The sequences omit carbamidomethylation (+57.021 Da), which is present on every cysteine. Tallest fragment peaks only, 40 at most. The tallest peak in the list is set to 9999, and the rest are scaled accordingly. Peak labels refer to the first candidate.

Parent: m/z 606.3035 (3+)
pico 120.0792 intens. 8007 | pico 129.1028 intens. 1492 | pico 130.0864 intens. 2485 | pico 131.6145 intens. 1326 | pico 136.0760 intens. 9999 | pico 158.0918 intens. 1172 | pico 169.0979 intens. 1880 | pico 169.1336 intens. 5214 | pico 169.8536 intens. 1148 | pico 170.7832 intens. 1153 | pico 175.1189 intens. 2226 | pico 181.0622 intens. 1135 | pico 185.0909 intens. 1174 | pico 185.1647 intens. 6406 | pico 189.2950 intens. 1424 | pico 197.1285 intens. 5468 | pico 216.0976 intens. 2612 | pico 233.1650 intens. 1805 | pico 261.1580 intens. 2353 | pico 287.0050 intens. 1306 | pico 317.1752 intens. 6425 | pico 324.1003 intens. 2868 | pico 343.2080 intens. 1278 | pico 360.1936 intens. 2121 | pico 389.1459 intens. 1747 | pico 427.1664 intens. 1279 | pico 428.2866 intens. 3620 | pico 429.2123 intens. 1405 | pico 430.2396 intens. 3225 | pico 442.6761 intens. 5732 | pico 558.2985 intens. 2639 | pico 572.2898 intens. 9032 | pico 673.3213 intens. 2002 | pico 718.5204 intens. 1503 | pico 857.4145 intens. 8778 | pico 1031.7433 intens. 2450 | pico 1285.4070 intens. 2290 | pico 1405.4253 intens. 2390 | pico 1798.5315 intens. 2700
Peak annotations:
imm(Y) 136.0760
y(1)-NH3 158.0918
y(1) 175.1189
a(2) 185.1647
y(3) 343.2080
int. PVY 360.1936
int. CLD 389.1459
y(8)++ 429.2123
y(4) 430.2396
y(5) 558.2985
y(6) 673.3213
y(8) 857.4145
ID: IVPVYCLDPSDQSPAR (0.90)
Molecular formula: C79H125N21O26S; Theoretical neutral mass: 1815.8825 Da; Mass error: +3.4 ppm; Share of listed intensity explained: 35%; Cleavages seen: 6 of 15; From protein: Zinc metalloprotease (HMPREF9195_01896, A0AA87NKX8); Observed mass: 1815.889 Da; Order not fixed by the main ion series: I1-D8, P9-S10, P14-A15

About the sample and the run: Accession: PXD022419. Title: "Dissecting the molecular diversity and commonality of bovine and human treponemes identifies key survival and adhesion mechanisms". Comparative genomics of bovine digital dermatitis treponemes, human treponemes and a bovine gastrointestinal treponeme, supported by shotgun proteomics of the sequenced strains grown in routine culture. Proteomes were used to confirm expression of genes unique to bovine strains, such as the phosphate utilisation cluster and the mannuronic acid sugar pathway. Sample details: material: cell pellet. Enzyme: trypsin. Mass spectrometer used: Q Exactive.